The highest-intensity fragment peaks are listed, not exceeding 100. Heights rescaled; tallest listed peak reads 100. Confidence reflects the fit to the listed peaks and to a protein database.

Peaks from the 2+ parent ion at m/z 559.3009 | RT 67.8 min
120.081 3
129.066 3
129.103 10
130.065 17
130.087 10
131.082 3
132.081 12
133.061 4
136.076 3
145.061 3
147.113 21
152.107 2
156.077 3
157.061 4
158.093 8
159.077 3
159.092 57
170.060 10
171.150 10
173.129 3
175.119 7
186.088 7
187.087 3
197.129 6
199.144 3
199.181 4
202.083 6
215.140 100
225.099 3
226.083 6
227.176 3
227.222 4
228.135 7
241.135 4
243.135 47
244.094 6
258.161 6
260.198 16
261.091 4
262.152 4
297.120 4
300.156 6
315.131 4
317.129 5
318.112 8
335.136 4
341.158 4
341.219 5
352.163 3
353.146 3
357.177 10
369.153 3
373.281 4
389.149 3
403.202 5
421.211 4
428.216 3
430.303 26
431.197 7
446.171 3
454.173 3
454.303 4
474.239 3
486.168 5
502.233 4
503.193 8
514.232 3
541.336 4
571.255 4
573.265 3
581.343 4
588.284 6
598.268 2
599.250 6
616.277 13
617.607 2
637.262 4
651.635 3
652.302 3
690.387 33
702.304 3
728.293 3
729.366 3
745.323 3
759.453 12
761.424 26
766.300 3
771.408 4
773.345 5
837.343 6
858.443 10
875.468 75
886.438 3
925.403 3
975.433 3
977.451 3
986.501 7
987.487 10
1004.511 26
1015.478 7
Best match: LENAMEGLIK, probability 0.99
PTMs: none | Molecular formula: C48H84N12O16S | Mass error: +2.1 ppm | Bonds covered: 8 of 9 | Source protein: Protein S100-A1 isoform X1 (s100a1, A0AC58HGB7) | Residues: 5-14 | Organism: Danio rerio | Precursor neutral mass: 1116.587 Da | Stretches of unproven order: M5-E6
Identified fragments: {"y1-H2O": 129.10, "y1-NH3": 130.09, "y1": 147.11, "int NA-CO": 158.09, "int NA": 186.09, "int LI-CO": 199.18, "a2": 215.14, "int EN-H2O": 226.08, "int LI": 227.18, "b2": 243.14, "int EN": 244.09, "y2": 260.20, "int ME": 261.09, "int ENA-H2O": 297.12, "int EGL": 300.16, "int ENA": 315.13, "int NAM": 317.13, "int MEG": 318.11, "b3": 357.18, "y3": 373.28, "int AMEG": 389.15, "b4": 428.22, "y4": 430.30, "int MEGL": 431.20, "int ENAM": 446.17, "y5-H2O": 541.34, "y6": 690.39, "b7-NH3": 728.29, "b7": 745.32, "y7": 761.42, "y8-NH3": 858.44, "y8": 875.47, "y9-H2O": 986.50, "y9-NH3": 987.49, "y9": 1004.51}

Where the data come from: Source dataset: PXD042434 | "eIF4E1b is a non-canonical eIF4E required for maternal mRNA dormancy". The sample derives from Danio rerio. Proteolysis was carried out with trypsin. The method of fragmentation was HCD.